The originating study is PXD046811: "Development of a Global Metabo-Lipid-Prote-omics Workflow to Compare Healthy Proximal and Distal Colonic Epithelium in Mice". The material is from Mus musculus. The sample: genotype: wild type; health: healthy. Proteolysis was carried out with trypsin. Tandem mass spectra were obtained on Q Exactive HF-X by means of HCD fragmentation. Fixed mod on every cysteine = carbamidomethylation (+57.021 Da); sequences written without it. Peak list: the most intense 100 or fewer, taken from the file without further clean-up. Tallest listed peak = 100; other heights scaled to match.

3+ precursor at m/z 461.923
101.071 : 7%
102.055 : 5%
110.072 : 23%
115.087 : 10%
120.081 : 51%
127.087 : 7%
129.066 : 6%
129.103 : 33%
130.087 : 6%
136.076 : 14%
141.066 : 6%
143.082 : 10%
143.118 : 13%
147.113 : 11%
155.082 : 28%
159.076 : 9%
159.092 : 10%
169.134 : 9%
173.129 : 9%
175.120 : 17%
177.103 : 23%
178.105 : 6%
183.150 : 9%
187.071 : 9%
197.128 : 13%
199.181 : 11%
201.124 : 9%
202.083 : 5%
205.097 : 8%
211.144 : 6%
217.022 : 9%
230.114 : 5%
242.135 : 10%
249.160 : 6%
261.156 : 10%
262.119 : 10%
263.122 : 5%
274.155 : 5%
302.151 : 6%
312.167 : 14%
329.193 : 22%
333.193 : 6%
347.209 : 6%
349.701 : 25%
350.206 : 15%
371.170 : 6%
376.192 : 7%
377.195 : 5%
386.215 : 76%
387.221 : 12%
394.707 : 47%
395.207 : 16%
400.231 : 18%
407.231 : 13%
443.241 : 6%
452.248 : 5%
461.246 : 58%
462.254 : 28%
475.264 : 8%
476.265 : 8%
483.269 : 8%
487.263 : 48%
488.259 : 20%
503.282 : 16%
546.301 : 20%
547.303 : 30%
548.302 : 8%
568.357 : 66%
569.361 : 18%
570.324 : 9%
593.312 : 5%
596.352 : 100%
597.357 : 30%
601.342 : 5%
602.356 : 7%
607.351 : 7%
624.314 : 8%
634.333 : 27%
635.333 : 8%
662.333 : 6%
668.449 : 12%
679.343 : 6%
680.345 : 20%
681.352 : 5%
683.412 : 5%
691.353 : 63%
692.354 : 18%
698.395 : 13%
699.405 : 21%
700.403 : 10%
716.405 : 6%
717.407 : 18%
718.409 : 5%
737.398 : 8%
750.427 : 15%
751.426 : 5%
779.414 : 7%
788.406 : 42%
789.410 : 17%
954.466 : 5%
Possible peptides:
1. RASAPLPGFSAPGR [high]
Mods: none; Theoretical neutral mass: 1382.7419 Da; Matched intensity: 54%; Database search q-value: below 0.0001; Protein's organism: Mus musculus; Measured neutral mass: 1382.747 Da; Residues whose order the peaks leave open: R1-A4, P12-G13
Fragment assignments: 120.081 imm. F | 127.087 int(PG-CO) | 141.066 int(AS-H2O) | 155.082 int(PG) | 159.076 int(AS) | 175.120 y1 | 177.103 int(GF-CO) | 178.105 int(GF-CO) 13C | 183.150 int(PL-CO) | 205.097 int(GF) | 211.144 int(PL) | 230.114 int(ASA) | 242.135 b5^2 | 302.151 int(PGF) | 312.167 y3-NH3 | 329.193 y3 | 347.209 b7^2 | 386.215 b4 | 387.221 b4 13C | 394.707 y8^2 | 395.207 y8^2 13C | 400.231 y4 | 483.269 b5 | 487.263 y5 | 568.357 a6 | 569.361 a6 13C | 596.352 b6 | 597.357 b6 13C | 634.333 y6 | 635.333 y6 13C | 691.353 y7 | 692.354 y7 13C | 750.427 b8 | 751.426 b8 13C | 788.406 y8 | 789.410 y8 13C
Probable co-eluting peptide: LKEAQLPVIENK/3 at m/z 461.27, with 147.113 y1 | 261.156 y2 | 503.282 y4 | 570.324 b5 | 602.356 y5 | 683.412 b6 | 699.405 y6